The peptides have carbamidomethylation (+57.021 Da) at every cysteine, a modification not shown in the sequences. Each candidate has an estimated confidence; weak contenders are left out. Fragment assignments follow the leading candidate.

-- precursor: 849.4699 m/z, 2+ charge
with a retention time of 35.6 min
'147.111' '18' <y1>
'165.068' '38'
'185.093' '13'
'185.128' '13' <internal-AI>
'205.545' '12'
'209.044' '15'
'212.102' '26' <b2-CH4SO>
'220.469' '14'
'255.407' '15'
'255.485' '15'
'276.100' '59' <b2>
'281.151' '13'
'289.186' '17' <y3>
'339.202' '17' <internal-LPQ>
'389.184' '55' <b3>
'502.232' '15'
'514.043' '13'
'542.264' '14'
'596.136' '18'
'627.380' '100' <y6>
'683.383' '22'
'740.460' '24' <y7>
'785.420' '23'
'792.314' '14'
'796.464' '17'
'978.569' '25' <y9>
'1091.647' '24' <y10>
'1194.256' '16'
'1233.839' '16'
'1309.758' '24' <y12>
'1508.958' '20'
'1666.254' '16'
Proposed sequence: M(ox)QIFAITHLPQIAAK
How sure: secure
Other possibilities: nothing close
Modifications: oxidation on M1
Theoretical neutral mass: 1696.9334 Da
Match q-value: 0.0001
Species: Flavobacterium johnsoniae
Observed mass: 1696.925 Da
Residues whose order the peaks leave open: M1-Q2, F4-A5, T7-H8, P10-I12

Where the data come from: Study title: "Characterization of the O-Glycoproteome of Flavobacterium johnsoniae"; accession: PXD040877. Biological source: Flavobacterium johnsoniae UW101. Sample conditions: strain: UW101; material: soluble fraction; extract: SDS-PAGE gel bands, trypsin digest. Digestion enzyme: trypsin. Acquired on Orbitrap Fusion Lumos.